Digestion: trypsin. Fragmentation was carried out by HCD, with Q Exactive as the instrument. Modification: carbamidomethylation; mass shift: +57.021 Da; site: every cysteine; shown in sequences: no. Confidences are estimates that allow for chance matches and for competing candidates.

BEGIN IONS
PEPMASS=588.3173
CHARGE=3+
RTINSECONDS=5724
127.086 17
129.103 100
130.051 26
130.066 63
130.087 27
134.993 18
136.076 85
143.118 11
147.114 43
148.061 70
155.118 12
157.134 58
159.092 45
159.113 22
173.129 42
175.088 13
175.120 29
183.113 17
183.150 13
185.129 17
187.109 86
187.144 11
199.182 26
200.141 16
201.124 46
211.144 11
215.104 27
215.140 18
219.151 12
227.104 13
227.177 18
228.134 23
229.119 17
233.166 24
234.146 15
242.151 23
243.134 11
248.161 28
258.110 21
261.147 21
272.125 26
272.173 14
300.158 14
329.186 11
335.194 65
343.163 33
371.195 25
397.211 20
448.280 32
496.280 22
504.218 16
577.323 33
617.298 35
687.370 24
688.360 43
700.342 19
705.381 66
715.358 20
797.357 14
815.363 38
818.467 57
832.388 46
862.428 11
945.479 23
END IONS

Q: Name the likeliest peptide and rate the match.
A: KMDELTNILQEISTK [very high]

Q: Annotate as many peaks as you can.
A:
y(1): 147.11
y(2): 248.16
y(3): 335.19
y(4): 448.28
y(5): 577.32
y(6): 705.38
y(7): 818.47
b(4): 504.22
b(5): 617.30
b(7): 832.39
b(8): 945.48
y(1)-H2O: 129.10
y(1)-NH3: 130.09
y(3)-H2O 2+: 159.09
y(6)-H2O: 687.37
y(6)-NH3: 688.36
b(6)-H2O: 700.34
b(7)-NH3: 815.36
internal LTN: 329.19
internal LQE: 371.20

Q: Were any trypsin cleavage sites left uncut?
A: 1, on the C-terminal side of K1.